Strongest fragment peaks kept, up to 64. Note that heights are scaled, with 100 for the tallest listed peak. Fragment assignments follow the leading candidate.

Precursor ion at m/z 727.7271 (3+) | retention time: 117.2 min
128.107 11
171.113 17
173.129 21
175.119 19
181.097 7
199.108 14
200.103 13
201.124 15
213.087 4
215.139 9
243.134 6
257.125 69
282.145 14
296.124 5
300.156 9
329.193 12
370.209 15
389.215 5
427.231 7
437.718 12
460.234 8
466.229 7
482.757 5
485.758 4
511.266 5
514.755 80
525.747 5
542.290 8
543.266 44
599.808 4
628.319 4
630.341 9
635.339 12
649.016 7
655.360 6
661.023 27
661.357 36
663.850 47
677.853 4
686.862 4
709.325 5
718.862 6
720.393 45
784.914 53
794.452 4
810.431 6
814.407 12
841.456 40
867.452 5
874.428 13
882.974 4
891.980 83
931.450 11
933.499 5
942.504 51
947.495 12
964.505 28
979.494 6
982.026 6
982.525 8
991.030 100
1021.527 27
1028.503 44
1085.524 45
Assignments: y1 at 175.119; y3 at 389.215; y7 at 814.407; y8++ at 485.758; y10++ at 635.339; y11++ at 663.850; y12++ at 720.393; y13++ at 784.914; y14++ at 841.456; y15++ at 891.980; y16++ at 942.504; y17++ at 991.030; y17+++ at 661.023; b2 at 201.124; y15-H2O++ at 882.974; y16-H2O++ at 933.499; y17-H2O++ at 982.026; y17-NH3++ at 982.525; a2 at 173.129; internal-LG at 171.113; internal-TP-H2O at 181.097; internal-TP at 199.108; internal-QA at 200.103; internal-TL at 215.139; internal-LE at 243.134; internal-TPT-H2O at 282.145; internal-TPT at 300.156; y17+++ iso1 at 661.357
Putative IDs:
1) VTPTTLELGWLRPQAEVDR | 99%
Chemical formula: C97H157N27O30
Error: +0.2 ppm
Explained intensity: 55%
Bond coverage: 12 of 18
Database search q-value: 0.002
Measured neutral mass: 2180.159 Da
Cleavage: one end was not made by the enzyme
Residues whose order the peaks leave open: V1-T2, W10-L11, P13-E16, V17-D18

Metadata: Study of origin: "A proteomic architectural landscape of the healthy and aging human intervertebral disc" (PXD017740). Taxon: Homo sapiens. Sample conditions: material: intervertebral disc; extract: 4M guanidine hydrochloride extract, tryptic peptides; fraction: high pH reversed-phase fraction 2. Proteolysis: trypsin. These are HCD spectra acquired on Orbitrap Fusion Lumos.